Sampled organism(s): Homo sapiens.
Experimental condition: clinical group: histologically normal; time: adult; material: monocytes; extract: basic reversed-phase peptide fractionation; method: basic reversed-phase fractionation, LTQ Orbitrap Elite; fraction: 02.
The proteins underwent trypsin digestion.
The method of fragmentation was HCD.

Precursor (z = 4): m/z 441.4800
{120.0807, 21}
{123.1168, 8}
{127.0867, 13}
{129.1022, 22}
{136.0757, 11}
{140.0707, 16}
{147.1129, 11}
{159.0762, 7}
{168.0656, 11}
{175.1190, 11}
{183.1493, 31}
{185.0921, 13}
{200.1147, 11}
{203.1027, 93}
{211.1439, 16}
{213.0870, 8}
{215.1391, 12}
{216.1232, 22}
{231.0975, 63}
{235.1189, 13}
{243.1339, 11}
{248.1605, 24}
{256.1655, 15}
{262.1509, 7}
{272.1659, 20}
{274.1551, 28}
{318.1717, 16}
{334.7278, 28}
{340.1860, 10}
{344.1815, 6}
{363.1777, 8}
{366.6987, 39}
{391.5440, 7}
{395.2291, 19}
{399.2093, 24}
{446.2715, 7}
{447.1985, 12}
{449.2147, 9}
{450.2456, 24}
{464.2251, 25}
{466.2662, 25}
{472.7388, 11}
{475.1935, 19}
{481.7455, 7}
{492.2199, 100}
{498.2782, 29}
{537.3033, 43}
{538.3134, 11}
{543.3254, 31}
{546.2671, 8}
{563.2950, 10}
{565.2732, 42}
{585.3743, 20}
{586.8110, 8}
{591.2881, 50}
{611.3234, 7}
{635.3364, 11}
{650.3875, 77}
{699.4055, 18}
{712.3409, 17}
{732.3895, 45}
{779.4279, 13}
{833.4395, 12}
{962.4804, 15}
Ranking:
1. [Carbamyl]-RYEVPLETPHVHSR, 99%
PTMs: carbamylation on the N-terminus
Theoretical neutral mass: 1761.8911 Da
Matched intensity: 36%
Bonds covered: 12 of 13
Protein: Lysosomal alpha-glucosidase (GAA, P10253)
Stretches of unproven order: P5-L6
Fragment assignments: 136.08 [imm(Y)], 175.12 [y1], 200.11 [b1], 262.15 [y2], 318.17 [y5++], 340.19 [internal PLE], 344.18 [internal LET], 363.18 [b2], 366.70 [y6++], 391.54 [y10+++], 399.21 [y3], 464.23 [a3], 472.74 [y8-H2O++], 475.19 [b3-NH3], 481.75 [y8++], 492.22 [b3], 498.28 [y4], 563.30 [a4], 586.81 [y10++], 591.29 [b4], 635.34 [y5], 732.39 [y6], 833.44 [y7], 962.48 [y8]